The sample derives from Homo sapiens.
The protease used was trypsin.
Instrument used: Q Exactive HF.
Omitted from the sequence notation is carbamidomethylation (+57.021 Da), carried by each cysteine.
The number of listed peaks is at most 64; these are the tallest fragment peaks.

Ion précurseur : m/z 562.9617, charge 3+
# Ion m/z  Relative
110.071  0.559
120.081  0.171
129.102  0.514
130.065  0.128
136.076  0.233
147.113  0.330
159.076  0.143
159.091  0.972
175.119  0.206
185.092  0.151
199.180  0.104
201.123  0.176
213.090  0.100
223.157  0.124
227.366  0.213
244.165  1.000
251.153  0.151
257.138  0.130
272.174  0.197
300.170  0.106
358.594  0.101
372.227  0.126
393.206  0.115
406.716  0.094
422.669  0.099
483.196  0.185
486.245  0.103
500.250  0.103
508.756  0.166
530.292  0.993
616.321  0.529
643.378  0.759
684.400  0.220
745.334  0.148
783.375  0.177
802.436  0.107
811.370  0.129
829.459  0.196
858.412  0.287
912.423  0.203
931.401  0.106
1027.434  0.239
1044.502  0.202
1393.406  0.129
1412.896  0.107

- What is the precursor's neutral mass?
  1685.863 Da [(m/z − 1.00728) × 3].

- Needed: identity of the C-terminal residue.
  Lysine, written K.

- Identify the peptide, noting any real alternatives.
  KKDEEDLWISAQPK (prob. 99%)

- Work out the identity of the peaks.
  y1 (147.113), y2 (244.165), y5 (530.292), y6 (643.378), y7 (829.459), b2++ (129.102), b3 (372.227), b6 (745.334), b7 (858.412), b8 (1044.502), y5-NH3++ (257.138), y7-NH3++ (406.716), internal-SA (159.076), internal-IS (201.123), internal-LW-CO (272.174), internal-LW (300.170), W immonium (159.091)

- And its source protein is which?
  Uncharacterized protein KIAA0040 (KIAA0040, Q15053), residues 74 to 87.

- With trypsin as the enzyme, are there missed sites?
  Yes, 2; the enzyme did not cut after K1 and K2.

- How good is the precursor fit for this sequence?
  With a calculated m/z of 562.9614, the error comes to +0.5 ppm.

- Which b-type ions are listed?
  b2, b3, b6, b7 and b8.